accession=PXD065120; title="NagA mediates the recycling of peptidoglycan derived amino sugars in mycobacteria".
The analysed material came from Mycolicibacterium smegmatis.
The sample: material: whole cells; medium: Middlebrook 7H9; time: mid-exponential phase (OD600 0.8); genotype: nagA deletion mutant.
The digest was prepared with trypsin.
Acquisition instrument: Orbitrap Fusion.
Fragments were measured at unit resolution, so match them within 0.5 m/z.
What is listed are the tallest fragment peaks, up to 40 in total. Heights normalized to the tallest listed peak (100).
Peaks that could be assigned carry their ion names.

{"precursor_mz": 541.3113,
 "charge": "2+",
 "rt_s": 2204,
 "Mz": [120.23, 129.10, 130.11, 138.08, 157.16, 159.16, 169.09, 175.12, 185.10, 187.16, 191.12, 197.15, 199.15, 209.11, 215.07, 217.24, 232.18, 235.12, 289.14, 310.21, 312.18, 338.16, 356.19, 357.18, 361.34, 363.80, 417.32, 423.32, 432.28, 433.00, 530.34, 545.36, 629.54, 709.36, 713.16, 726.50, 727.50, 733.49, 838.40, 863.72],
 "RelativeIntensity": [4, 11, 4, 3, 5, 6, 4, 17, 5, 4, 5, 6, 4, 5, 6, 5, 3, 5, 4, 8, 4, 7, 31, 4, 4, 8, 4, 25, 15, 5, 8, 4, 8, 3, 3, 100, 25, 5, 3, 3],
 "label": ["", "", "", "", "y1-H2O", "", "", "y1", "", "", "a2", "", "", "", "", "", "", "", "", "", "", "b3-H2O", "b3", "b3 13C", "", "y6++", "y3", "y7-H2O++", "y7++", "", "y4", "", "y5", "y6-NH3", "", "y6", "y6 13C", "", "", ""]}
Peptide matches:
1) FAHPVLLER (firm)
Modified residues: none
Chemical formula: C51H80N14O12
Matched intensity: 69%
Cleavages seen: 6 of 8
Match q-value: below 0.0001
Source protein: DUF3071 domain-containing protein (MSMEI_5535, I7FL03)
Position in protein: 91-99